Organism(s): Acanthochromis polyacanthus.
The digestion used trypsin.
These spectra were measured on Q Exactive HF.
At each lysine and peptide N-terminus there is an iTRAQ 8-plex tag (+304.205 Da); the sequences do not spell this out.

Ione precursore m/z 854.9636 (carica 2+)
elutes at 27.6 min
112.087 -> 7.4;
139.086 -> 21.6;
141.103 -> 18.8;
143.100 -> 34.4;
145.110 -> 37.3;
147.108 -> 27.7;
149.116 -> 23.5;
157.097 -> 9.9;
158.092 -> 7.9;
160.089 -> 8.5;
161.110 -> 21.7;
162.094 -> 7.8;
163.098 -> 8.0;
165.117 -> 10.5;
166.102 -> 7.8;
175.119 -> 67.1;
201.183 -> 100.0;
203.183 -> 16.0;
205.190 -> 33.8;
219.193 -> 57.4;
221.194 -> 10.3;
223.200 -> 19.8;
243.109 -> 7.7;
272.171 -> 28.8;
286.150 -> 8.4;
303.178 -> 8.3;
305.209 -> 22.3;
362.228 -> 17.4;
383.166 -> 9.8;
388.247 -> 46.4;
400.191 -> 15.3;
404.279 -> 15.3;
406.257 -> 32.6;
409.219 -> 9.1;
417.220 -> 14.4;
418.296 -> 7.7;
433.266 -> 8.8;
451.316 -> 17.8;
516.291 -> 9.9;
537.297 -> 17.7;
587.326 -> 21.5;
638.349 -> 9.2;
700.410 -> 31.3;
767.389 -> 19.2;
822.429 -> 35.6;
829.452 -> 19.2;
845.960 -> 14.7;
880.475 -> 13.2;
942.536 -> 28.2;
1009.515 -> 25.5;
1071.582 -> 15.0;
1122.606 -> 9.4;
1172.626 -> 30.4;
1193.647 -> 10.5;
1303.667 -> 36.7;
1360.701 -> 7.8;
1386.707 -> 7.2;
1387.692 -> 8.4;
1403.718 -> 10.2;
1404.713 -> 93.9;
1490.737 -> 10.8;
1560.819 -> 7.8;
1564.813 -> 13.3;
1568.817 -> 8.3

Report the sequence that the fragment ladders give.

Precursor record: m/z 854.9636 | charge 2+ | neutral mass 1707.913 Da.

y ladder as read from the C-terminus, with water plus a proton (19.018) as the base:
y1 175.119: +156.101 = R
y2 303.178: +128.059 = Q
y3 417.220: +114.042 = N
y4 516.291: +99.071 = V
y5 587.326: +71.035 = A
y6 700.410: +113.084 = L/I
y7 829.452: +129.042 = E
y8 942.536: +113.084 = L/I
y9 1071.582: +129.046 = E
y10 1172.626: +101.044 = T
y11 1303.667: +131.041 = M
MH+ - last y ion: 405.25 = T with the terminal +304.21

b series read N-terminus first; origin at a proton (1.007):
b1 406.257: +405.250 = T with the terminal +304.21
b2 537.297: +131.040 = M
b3 638.349: +101.052 = T
b4 767.389: +129.040 = E
b5 880.475: +113.086 = L/I
b6 1009.515: +129.040 = E
b7 1122.606: +113.091 = L/I
b8 1193.647: +71.041 = A

The spectrum is assigned to TMTELEIAVNQR, calculated mass 1707.913 Da. Note that the steps do not separate L from I.

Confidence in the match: high
Peak identities: 175.12 (y1), 1303.67 (y11), 406.26 (b1), 700.41 (y6), 1172.63 (y10), 942.54 (y8), 1009.52 (b6), 587.33 (y5), 767.39 (b4), 829.45 (y7), 537.30 (b2), 400.19 (y3-NH3), 1071.58 (y9), 845.96 (parent-H2O++), 417.22 (y3), 880.48 (b5), 1193.65 (b8), 516.29 (y4), 1122.61 (b7), 638.35 (b3), 286.15 (y2-NH3), 303.18 (y2), 158.09 (y1-NH3), 112.09 (Imm-R-NH3)